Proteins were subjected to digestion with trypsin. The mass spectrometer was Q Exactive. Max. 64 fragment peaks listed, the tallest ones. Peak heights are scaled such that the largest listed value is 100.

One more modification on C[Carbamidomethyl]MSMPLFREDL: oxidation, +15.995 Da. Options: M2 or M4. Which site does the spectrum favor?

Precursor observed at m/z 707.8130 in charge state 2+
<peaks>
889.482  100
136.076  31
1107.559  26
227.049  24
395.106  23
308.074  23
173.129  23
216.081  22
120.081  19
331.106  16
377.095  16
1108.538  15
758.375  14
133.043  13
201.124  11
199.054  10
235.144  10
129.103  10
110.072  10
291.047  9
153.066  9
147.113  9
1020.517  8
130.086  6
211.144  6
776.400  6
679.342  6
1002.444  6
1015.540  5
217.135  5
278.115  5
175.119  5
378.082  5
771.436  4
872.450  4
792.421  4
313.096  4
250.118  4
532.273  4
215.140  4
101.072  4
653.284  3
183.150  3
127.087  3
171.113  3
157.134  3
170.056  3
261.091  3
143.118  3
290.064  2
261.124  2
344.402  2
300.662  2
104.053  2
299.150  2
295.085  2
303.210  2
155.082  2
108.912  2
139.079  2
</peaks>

M2 carries the modification: C[Carbamidomethyl]M[Oxidation]SMPLFREDL. b2 at 308.074, b3 at 395.106 and y9 at 1107.559 can be explained by M2 but not by M4.

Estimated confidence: 0.99
What each peak is: 104.053: M immonium | 120.081: F immonium | 133.043: a1 | 183.150: int PL-CO | 211.144: int PL | 290.064: b2-H2O | 308.074: b2 | 331.106: b3-CH4SO | 377.095: b3-H2O | 395.106: b3 | 532.273: y4 | 679.342: y5 | 792.421: y6 | 872.450: y7-NH3 | 889.482: y7 | 1020.517: y8 | 1107.559: y9